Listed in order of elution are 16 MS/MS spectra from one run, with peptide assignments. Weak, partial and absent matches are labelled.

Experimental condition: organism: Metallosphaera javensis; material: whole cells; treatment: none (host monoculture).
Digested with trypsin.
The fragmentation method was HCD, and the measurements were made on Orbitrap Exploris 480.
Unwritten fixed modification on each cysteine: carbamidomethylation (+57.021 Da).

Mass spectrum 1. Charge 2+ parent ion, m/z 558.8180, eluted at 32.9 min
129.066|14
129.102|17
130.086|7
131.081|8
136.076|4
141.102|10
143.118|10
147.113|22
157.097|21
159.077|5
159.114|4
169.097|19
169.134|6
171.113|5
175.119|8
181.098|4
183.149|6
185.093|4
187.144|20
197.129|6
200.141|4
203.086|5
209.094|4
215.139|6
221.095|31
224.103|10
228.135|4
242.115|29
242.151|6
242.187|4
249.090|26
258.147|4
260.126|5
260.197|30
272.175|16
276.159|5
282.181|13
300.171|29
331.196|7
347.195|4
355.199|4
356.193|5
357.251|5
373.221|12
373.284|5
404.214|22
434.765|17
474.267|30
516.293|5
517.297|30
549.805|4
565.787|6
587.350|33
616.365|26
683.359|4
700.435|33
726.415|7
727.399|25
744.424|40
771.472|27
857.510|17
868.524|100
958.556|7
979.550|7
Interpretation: ASTIQVLGAEK
Estimated confidence: 99%
Also possible: none
Error: +2.5 ppm
Cleavages seen: 9 of 10
Order not shown by the fragments: A1-S2
Ions assigned:
- 129.102: y(1)-H2O
- 130.086: y(1)-NH3
- 131.081: a(2)
- 147.113: y(1)
- 159.077: b(2)
- 242.115: b(3)-H2O
- 242.151: int LGA
- 258.147: y(2)-H2O
- 260.126: b(3)
- 276.159: y(2)
- 300.171: y(6)-NH3²⁺
- 347.195: y(3)
- 355.199: b(4)-H2O
- 404.214: y(4)
- 517.297: y(5)
- 549.805: precursor-H2O²⁺
- 616.365: y(6)
- 726.415: y(7)-H2O
- 727.399: y(7)-NH3
- 744.424: y(7)
- 857.510: y(8)
- 958.556: y(9)

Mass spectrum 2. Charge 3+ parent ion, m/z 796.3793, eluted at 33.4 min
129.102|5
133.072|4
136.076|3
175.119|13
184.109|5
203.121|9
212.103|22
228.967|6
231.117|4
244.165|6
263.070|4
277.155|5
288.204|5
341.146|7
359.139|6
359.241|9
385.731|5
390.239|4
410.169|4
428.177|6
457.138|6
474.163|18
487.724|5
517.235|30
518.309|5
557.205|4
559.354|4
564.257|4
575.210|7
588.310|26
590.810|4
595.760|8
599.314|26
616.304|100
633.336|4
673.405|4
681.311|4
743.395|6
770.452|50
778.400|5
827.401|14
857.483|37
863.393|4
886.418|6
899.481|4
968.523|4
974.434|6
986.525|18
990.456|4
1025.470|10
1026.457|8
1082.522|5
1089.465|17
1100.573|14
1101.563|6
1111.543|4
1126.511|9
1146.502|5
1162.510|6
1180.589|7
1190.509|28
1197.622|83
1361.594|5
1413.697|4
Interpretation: KGS(+27.99)SEVPNM(+15.99)DTPNESPNSLALR
Estimated confidence: 45%
Also possible: KGSS(+27.99)EVPNM(+15.99)DTPNESPNSLALR (40%)
The doubt is over which residue is modified.
Ions assigned for the first candidate:
- 175.119: y(1)
- 184.109: int PN-CO
- 212.103: int PN
- 263.070: int M(+15.99)D
- 288.204: y(2)
- 341.146: int PNE
- 359.139: int PNM(+15.99)
- 359.241: y(3)
- 385.731: y(7)²⁺
- 428.177: int DTPN
- 474.163: int PNM(+15.99)D
- 487.724: b(9)²⁺
- 517.235: b(5)
- 559.354: y(5)
- 590.810: y(11)-NH3²⁺
- 595.760: b(11)²⁺
- 599.314: y(11)²⁺
- 616.304: b(6)
- 673.405: y(6)
- 770.452: y(7)
- 827.401: b(8)
- 857.483: y(8)
- 886.418: y(16)²⁺
- 968.523: y(9)-H2O
- 974.434: b(9)
- 986.525: y(9)
- 1089.465: b(10)
- 1100.573: y(10)
- 1126.511: b(11)-CH4SO
- 1162.510: a(11)
- 1180.589: y(11)-NH3
- 1190.509: b(11)
- 1197.622: y(11)
- 1413.697: y(13)

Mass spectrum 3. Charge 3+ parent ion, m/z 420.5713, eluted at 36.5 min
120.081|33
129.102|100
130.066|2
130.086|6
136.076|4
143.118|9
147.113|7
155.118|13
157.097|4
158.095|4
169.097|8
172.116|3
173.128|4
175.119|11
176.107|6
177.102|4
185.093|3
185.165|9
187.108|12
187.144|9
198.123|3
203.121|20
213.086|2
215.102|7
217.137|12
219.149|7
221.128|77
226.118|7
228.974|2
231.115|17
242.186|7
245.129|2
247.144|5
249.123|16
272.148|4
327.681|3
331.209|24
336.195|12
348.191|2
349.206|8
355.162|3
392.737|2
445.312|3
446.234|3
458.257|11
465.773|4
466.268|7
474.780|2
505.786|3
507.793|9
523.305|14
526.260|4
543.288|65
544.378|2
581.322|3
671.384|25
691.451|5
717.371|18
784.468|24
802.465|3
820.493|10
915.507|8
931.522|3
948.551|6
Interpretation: VDPQEFVK(+14.02)GVK
Estimated confidence: 70%
Also possible: none
Ions assigned:
- 120.081: immonium F
- 129.102: y(1)-H2O
- 130.086: y(1)-NH3
- 147.113: y(1)
- 187.108: a(2)
- 215.102: b(2)
- 349.206: y(9)³⁺
- 445.312: y(4)
- 465.773: y(8)-H2O²⁺
- 466.268: y(8)-NH3²⁺
- 474.780: y(8)²⁺
- 523.305: y(9)²⁺
- 544.378: y(5)
- 691.451: y(6)
- 820.493: y(7)
- 931.522: y(8)-NH3
- 948.551: y(8)

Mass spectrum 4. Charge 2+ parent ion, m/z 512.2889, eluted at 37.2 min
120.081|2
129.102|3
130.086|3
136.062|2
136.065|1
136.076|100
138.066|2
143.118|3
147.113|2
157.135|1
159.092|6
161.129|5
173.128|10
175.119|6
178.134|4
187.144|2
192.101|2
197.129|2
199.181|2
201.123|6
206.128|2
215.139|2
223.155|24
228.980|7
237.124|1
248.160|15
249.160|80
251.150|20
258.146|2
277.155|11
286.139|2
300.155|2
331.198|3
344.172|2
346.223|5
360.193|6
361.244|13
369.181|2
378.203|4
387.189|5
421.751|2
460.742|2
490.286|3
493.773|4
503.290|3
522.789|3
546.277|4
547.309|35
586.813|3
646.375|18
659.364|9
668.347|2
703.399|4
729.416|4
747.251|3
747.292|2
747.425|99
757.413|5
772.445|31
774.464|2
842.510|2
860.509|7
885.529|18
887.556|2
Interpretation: no reliable match

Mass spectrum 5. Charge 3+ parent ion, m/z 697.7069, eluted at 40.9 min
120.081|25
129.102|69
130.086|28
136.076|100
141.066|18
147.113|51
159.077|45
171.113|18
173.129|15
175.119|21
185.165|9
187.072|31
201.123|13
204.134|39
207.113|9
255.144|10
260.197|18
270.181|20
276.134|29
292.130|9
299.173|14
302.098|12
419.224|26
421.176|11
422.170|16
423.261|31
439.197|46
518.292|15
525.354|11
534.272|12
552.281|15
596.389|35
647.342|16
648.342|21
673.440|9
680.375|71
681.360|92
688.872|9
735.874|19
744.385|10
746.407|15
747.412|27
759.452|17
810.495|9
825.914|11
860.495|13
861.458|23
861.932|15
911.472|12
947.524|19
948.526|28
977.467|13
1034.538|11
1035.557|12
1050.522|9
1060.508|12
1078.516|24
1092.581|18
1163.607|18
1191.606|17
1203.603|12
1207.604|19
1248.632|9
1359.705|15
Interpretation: IGVVAYQGSFEEHALSVKR via the M+1 peak
Estimated confidence: 90%
Also possible: none
Cleavages seen: 8 of 18
Order not shown by the fragments: I1-G2, V4-A5, G8-E12, A14-K18
Ions assigned:
- 120.081: immonium F
- 136.076: immonium Y
- 171.113: b(2)
- 175.119: y(1)
- 270.181: b(3)
- 673.440: y(6)
- 735.874: y(13)-NH3²⁺
- 744.385: y(13)²⁺
- 810.495: y(7)
- 825.914: y(14)²⁺
- 1359.705: y(12)

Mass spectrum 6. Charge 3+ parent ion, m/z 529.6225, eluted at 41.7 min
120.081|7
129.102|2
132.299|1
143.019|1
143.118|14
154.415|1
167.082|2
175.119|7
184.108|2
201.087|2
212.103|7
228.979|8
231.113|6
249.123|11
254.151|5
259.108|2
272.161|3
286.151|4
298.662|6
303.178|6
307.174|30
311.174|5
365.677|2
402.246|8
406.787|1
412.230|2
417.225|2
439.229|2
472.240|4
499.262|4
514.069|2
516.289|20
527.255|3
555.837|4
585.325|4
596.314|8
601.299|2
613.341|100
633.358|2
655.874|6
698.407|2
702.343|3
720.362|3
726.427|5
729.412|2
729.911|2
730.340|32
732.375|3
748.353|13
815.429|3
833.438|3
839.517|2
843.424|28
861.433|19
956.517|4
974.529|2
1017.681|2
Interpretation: EFAEK(+14.02)ELLPNVQR
Estimated confidence: 85%
Also possible: none
Error: -0.5 ppm
Cleavages seen: 10 of 12
Order not shown by the fragments: A3-E4, K5-E6
Ions assigned:
- 120.081: immonium F
- 175.119: y(1)
- 184.108: int PN-CO
- 201.087: int AE
- 212.103: int PN
- 249.123: a(2)
- 254.151: int EK(+14.02)-H2O
- 259.108: b(2)-H2O
- 272.161: int EK(+14.02)
- 286.151: y(2)-NH3
- 298.662: y(5)-NH3²⁺
- 303.178: y(2)
- 307.174: y(5)²⁺
- 311.174: int PNV
- 365.677: b(6)-H2O²⁺
- 402.246: y(3)
- 439.229: int PNVQ
- 472.240: int AEK(+14.02)E
- 499.262: y(4)-NH3
- 516.289: y(4)
- 555.837: y(9)²⁺
- 596.314: y(5)-NH3
- 601.299: b(5)-H2O
- 613.341: y(5)
- 655.874: y(11)²⁺
- 720.362: a(6)
- 726.427: y(6)
- 729.412: y(12)²⁺
- 729.911: y(12)²⁺ M+1
- 730.340: b(6)-H2O
- 748.353: b(6)
- 833.438: a(7)
- 839.517: y(7)
- 843.424: b(7)-H2O
- 861.433: b(7)
- 956.517: b(8)-H2O
- 974.529: b(8)

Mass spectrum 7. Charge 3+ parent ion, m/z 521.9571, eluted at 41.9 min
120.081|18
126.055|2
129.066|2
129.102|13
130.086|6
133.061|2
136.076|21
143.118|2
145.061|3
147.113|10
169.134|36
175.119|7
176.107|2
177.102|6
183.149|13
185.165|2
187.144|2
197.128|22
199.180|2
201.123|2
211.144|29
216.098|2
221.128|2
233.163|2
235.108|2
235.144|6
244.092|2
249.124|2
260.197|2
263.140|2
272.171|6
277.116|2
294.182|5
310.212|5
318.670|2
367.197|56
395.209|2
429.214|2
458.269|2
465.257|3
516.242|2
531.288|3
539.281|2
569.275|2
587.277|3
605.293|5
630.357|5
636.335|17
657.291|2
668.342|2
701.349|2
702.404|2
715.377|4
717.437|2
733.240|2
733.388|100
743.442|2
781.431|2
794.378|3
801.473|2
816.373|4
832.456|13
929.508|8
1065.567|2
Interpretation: none found

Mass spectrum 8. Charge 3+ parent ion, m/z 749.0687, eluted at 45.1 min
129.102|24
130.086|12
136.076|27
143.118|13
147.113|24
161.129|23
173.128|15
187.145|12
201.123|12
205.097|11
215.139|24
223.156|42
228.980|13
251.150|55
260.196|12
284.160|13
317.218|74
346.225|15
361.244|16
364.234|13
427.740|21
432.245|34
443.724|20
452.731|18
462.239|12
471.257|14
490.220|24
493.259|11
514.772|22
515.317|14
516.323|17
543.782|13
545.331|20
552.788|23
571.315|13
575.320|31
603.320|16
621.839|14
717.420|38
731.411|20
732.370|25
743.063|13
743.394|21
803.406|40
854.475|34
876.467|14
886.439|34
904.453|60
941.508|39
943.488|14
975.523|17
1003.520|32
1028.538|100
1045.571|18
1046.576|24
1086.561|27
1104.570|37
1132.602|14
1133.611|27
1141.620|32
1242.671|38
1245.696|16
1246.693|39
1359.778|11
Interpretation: RFLEEGAVVTISSHNLETLK via the M+2 peak
Estimated confidence: 90%
Also possible: none
Cleavages seen: 11 of 19
Order not shown by the fragments: R1-G6, N15-E17
Ions assigned:
- 129.102: y(1)-H2O
- 130.086: y(1)-NH3
- 147.113: y(1)
- 260.196: y(2)
- 361.244: y(3)
- 427.740: y(7)²⁺
- 471.257: y(8)²⁺
- 514.772: y(9)²⁺
- 571.315: y(10)²⁺
- 621.839: y(11)²⁺
- 717.420: y(6)
- 732.370: b(6)
- 803.406: b(7)
- 854.475: y(7)
- 941.508: y(8)
- 1028.538: y(9)
- 1141.620: y(10)
- 1242.671: y(11)

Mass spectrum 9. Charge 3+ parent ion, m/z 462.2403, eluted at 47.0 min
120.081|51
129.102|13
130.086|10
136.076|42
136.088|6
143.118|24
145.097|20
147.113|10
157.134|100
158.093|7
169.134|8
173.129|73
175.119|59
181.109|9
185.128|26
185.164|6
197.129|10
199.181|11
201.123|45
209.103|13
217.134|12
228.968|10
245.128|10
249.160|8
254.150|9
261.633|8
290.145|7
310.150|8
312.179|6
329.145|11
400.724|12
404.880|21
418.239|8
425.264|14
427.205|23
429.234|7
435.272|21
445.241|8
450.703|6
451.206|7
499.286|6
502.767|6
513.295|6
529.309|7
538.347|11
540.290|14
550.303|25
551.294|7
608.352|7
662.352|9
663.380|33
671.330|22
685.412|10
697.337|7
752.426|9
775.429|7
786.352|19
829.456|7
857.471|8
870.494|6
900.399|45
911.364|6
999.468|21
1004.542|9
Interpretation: TAHAFGHLDFIR
Estimated confidence: 99%
Also possible: none
Error: -4.1 ppm
Cleavages seen: 9 of 11
Order not shown by the fragments: T1-A2, F10-I11
Ions assigned:
- 120.081: immonium F
- 145.097: a(2)
- 158.093: y(1)-NH3
- 175.119: y(1)
- 310.150: b(3)
- 400.724: y(6)²⁺
- 404.880: y(10)³⁺
- 418.239: y(3)-NH3
- 429.234: y(7)²⁺
- 435.272: y(3)
- 502.767: y(8)²⁺
- 550.303: y(4)
- 663.380: y(5)
- 857.471: y(7)
- 1004.542: y(8)

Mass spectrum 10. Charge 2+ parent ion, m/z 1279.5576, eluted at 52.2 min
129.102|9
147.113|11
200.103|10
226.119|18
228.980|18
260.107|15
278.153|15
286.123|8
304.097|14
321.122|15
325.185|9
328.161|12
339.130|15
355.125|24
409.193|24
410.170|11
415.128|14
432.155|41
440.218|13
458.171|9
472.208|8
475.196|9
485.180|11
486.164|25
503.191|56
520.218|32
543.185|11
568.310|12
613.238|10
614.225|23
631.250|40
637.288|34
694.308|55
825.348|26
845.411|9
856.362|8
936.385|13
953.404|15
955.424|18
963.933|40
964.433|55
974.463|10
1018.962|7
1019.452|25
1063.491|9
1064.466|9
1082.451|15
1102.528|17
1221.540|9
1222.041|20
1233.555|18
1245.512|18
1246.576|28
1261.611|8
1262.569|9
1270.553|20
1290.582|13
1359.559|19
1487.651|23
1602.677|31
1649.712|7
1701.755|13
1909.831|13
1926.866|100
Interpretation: N(+0.98)GMQAQPQVDKNYEQMGPMMMK via the M+1 peak
Estimated confidence: 90%
Also possible: none
Cleavages seen: 18 of 21
Order not shown by the fragments: G2-M3, P7-Q8, P18-M19
Ions assigned:
- 129.102: y(1)-H2O
- 147.113: y(1)
- 200.103: int QA
- 226.119: int QP
- 260.107: int MQ
- 278.153: y(2)
- 286.123: int MGP
- 304.097: b(3)
- 325.185: int PQV
- 328.161: int QAQ
- 409.193: y(3)
- 415.128: b(4)-NH3
- 432.155: b(4)
- 475.196: a(5)
- 485.180: b(5)-H2O
- 486.164: b(5)-NH3
- 503.191: b(5)
- 568.310: int PQVDK
- 613.238: b(6)-H2O
- 614.225: b(6)-NH3
- 631.250: b(6)
- 637.288: y(5)
- 694.308: y(6)
- 825.348: y(7)
- 856.362: b(8)
- 936.385: y(8)-NH3
- 953.404: y(8)
- 955.424: b(9)
- 963.933: y(16)²⁺
- 964.433: y(16)²⁺ M+1
- 1018.962: y(17)-H2O²⁺
- 1019.452: y(17)-NH3²⁺
- 1082.451: y(9)
- 1221.540: y(21)²⁺
- 1222.041: y(21)²⁺ M+1
- 1245.512: y(10)
- 1359.559: y(11)
- 1487.651: y(12)
- 1602.677: y(13)
- 1701.755: y(14)
- 1909.831: y(16)-NH3
- 1926.866: y(16)

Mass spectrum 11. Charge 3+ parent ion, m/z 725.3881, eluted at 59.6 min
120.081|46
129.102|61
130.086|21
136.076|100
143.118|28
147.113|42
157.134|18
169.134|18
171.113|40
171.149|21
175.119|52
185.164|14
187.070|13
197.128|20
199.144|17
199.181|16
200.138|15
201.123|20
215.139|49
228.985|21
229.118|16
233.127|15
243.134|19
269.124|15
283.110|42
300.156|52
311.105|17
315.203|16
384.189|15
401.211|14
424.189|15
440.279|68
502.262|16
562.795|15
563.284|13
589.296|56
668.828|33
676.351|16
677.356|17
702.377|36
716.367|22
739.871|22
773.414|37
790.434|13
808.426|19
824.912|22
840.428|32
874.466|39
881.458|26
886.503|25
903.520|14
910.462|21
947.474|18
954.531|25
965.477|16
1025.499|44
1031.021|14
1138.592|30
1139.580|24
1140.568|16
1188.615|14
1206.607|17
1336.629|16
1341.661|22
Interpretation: IGEILGLHED(-18.01)QLTALSTPER
Estimated confidence: 50%
Also possible: IGEILGLHE(-18.01)DQLTALSTPER (35%)
The doubt is over which residue is modified.
Ions assigned for the first candidate:
- 143.118: a(2)
- 171.113: b(2)
- 175.119: y(1)
- 300.156: b(3)
- 384.189: y(3)-NH3
- 401.211: y(3)
- 502.262: y(4)
- 589.296: y(5)
- 702.377: y(6)
- 739.871: y(13)²⁺
- 773.414: y(7)
- 824.912: y(15)²⁺
- 874.466: y(8)
- 881.458: y(16)²⁺
- 1031.021: y(19)²⁺
- 1341.661: y(12)

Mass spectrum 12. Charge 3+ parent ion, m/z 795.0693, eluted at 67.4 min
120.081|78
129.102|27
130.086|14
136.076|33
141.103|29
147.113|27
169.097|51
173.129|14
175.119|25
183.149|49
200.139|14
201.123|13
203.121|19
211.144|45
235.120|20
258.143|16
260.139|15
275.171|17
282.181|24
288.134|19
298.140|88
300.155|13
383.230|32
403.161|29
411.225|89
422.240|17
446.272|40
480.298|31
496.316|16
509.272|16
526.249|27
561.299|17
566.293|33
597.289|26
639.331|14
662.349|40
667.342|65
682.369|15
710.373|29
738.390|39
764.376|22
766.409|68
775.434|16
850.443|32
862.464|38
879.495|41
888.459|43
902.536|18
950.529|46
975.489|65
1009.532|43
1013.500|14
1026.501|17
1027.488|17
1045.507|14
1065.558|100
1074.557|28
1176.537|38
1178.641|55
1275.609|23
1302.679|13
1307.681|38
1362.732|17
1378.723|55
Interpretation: MVDAPHLPEGEVVFSITN(+0.98)TGIR
Estimated confidence: 90%
Also possible: none
Error: -1.2 ppm
Cleavages seen: 10 of 21
Order not shown by the fragments: M1-L7, P8-E11, T19-I21
Ions assigned:
- 120.081: immonium F
- 175.119: y(1)
- 203.121: a(2)
- 446.272: y(4)
- 561.299: y(5)
- 662.349: y(6)
- 764.376: b(7)
- 775.434: y(7)
- 862.464: y(8)
- 1009.532: y(9)
- 1176.537: b(11)
- 1275.609: b(12)

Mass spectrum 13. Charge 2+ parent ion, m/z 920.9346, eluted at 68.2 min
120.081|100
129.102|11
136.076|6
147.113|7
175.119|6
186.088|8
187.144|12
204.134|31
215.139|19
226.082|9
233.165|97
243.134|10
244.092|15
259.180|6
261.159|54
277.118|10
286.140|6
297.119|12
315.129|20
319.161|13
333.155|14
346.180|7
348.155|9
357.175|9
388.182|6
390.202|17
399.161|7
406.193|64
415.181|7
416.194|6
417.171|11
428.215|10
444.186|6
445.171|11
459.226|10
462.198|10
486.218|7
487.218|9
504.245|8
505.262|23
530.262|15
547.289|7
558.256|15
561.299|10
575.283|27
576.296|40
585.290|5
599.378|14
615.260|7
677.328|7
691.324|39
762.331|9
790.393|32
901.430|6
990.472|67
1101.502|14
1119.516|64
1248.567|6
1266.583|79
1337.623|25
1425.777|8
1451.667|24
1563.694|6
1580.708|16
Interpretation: unassigned

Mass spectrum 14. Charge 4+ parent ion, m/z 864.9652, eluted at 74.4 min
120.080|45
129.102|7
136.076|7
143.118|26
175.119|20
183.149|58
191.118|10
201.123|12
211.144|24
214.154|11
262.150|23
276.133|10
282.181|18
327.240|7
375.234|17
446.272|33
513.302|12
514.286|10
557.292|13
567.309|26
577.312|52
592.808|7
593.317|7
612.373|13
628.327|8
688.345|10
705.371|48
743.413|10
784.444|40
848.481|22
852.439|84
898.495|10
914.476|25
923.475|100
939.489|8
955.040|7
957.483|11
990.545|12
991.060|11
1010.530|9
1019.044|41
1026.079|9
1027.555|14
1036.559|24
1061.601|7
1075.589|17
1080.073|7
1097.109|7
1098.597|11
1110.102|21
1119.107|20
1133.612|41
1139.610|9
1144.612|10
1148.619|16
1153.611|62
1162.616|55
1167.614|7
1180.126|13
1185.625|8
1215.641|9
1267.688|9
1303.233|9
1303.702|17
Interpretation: AK(+14.02)IGEVMGNLASIQLRPEDLSSPIAFQMAISR
Estimated confidence: 85%
Also possible: none
Error: +1.4 ppm
Cleavages seen: 24 of 31
Order not shown by the fragments: A1-K2, G4-E5, G8-N9, Q14-R16, P17-D19
Ions assigned:
- 120.080: immonium F
- 175.119: y(1)
- 183.149: int PI-CO
- 201.123: int SI
- 211.144: int PI
- 214.154: b(2)
- 262.150: y(2)
- 276.133: int FQ
- 282.181: int PIA
- 327.240: b(3)
- 375.234: y(3)
- 446.272: y(4)
- 513.302: b(5)
- 514.286: b(10)²⁺
- 567.309: y(10)²⁺
- 577.312: y(5)
- 593.317: b(12)²⁺
- 612.373: b(6)
- 688.345: y(6)-NH3
- 705.371: y(6)
- 743.413: b(7)
- 848.481: b(16)²⁺
- 852.439: y(7)
- 914.476: b(9)
- 923.475: y(8)
- 1010.530: b(10)-NH3
- 1019.044: b(19)²⁺
- 1027.555: b(10)
- 1036.559: y(9)
- 1075.589: b(20)²⁺
- 1080.073: y(19)²⁺
- 1098.597: b(11)
- 1110.102: b(21)-H2O²⁺
- 1119.107: b(21)²⁺
- 1133.612: y(10)
- 1153.611: b(22)-H2O²⁺
- 1162.616: b(22)²⁺
- 1167.614: b(12)-H2O
- 1180.126: y(21)²⁺
- 1185.625: b(12)
- 1215.641: y(22)²⁺
- 1267.688: b(24)²⁺

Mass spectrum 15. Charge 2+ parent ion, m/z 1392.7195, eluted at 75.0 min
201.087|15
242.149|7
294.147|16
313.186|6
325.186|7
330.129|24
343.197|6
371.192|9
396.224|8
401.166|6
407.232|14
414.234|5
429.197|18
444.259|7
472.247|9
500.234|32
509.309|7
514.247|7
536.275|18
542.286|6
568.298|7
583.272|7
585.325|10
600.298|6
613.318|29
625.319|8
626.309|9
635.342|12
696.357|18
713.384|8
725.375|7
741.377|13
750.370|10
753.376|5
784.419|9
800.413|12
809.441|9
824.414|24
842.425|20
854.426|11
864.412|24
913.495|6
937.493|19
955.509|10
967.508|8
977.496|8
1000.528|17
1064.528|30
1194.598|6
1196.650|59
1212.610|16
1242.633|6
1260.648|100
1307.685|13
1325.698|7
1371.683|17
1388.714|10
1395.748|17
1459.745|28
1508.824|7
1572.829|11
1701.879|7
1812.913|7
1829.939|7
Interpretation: AEEVALQTIQEIAQPISIN(+0.98)DVELMK via the M+1 peak
Estimated confidence: 80%
Also possible: AEEVALQTIQEIAQ(+0.98)PISINDVELMK via the M+1 peak (5%)
Ions assigned for the first candidate:
- 201.087: b(2)
- 313.186: int ALQ
- 325.186: int LQT-H2O
- 330.129: b(3)
- 343.197: int LQT
- 371.192: int IQE
- 414.234: int ALQT
- 429.197: b(4)
- 500.234: b(5)
- 585.325: a(6)
- 613.318: b(6)
- 713.384: a(7)
- 741.377: b(7)
- 824.414: b(8)-H2O
- 842.425: b(8)
- 937.493: b(9)-H2O
- 955.509: b(9)
- 1194.598: b(11)-H2O
- 1212.610: b(11)
- 1242.633: y(11)-NH3
- 1307.685: b(12)-H2O
- 1325.698: b(12)

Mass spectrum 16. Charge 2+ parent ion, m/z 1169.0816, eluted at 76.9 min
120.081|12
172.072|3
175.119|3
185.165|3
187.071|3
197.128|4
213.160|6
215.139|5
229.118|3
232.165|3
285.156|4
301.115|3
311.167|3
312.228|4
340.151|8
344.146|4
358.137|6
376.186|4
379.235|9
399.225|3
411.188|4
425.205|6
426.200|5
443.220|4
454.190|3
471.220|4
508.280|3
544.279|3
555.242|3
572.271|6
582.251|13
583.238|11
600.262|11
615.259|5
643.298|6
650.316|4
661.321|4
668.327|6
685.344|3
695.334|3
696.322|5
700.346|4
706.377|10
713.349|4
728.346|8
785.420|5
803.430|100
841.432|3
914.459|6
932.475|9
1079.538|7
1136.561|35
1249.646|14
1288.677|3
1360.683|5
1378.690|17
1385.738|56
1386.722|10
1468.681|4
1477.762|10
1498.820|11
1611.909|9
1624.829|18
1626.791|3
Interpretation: no peptide assigned